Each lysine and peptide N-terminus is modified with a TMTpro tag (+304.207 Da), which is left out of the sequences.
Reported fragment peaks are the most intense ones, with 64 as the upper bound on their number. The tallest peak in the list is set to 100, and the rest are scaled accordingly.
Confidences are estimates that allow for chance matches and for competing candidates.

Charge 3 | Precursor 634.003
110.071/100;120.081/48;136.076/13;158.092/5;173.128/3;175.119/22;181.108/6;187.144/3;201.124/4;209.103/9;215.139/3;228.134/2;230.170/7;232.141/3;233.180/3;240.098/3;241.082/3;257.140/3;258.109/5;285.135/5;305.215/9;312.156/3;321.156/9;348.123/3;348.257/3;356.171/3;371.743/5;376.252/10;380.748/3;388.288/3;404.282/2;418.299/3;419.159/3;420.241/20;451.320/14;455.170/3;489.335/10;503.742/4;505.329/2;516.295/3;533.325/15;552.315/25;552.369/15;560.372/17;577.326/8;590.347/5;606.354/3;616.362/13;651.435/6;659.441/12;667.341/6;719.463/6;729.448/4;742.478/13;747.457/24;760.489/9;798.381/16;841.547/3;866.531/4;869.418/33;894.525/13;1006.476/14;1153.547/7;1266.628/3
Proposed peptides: {"DITLFHAMDTLYR": "99%"}
Elemental formula: C80[13C]7H135N19[15N]2O24S
Monoisotopic mass: 1898.9885 Da
Measured neutral mass: 1898.987 Da
Order taken from the database: T10-Y12
Assignments: 175.119 y1, 552.315 y4, 667.341 y5, 798.381 y6, 869.418 y7, 1006.476 y8, 503.742 y8++, 1153.547 y9, 1266.628 y10, 420.241 b1, 533.325 b2, 747.457 b4, 894.525 b5, 516.295 b6++, 158.092 y1-NH3, 321.156 y2-NH3, 616.362 b3-H2O, 729.448 b4-H2O, 505.329 a2, 719.463 a4, 866.531 a5, 181.108 int(HA-CO), 187.144 int(IT-CO), 209.103 int(HA), 215.139 int(IT), 257.140 int(FH-CO), 285.135 int(FH), 348.123 int(MDT), 356.171 int(FHA), 419.159 int(AMDT), 455.170 int(HAMD), 110.071 imm(H), 120.081 imm(F), 136.076 imm(Y), 305.215 intact tag

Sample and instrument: This sample is of Homo sapiens origin. Conditions of this sample: strain: LNCaP; material: nuclear lysate. enzyme=trypsin. These are HCD spectra acquired on Orbitrap Exploris 480.